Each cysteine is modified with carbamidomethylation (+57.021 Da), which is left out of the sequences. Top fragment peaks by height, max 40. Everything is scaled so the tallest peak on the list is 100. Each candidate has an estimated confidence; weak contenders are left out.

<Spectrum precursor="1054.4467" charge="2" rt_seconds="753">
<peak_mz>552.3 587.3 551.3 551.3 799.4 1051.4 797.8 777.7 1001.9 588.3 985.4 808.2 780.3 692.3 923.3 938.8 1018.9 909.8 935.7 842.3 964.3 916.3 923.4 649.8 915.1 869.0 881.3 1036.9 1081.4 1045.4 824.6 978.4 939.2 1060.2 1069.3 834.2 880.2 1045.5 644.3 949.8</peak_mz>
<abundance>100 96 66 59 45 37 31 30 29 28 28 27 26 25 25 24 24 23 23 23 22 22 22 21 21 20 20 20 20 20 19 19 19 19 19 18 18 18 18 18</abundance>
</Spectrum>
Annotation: 587.3 [b6], 551.3 [y6], 799.4 [b8], 588.3 [b6+i], 985.4 [b10], 808.2 [y8], 923.3 [y9], 1045.4 [prec-18^2]
First choice: NSKAGEPDGESLDEQPSSSSS (confidence 90%)
Mods: none
Elemental formula: C82H130N24O41
Precursor mass error: -1.7 ppm
Intensity explained: 29%
Cleavages seen: 6 of 20
Protein match: Cdc42 effector protein 4 (CDC42EP4, Q9H3Q1)
Location: 54-74
Observed mass: 2106.879 Da
Order not fixed by the main ion series: N1-E6, P7-D8, G9-E10, S11-L12, E14-Q15, P16-S21

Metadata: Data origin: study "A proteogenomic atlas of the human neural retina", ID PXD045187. The sample analysed here came from Homo sapiens. Recorded for this sample: material: neural retina; clinical group: healthy (no visual impairment). Digest: chymotrypsin. The measurements were made on timsTOF Pro 2. Low-resolution MS/MS; allow 0.5 m/z on fragment masses.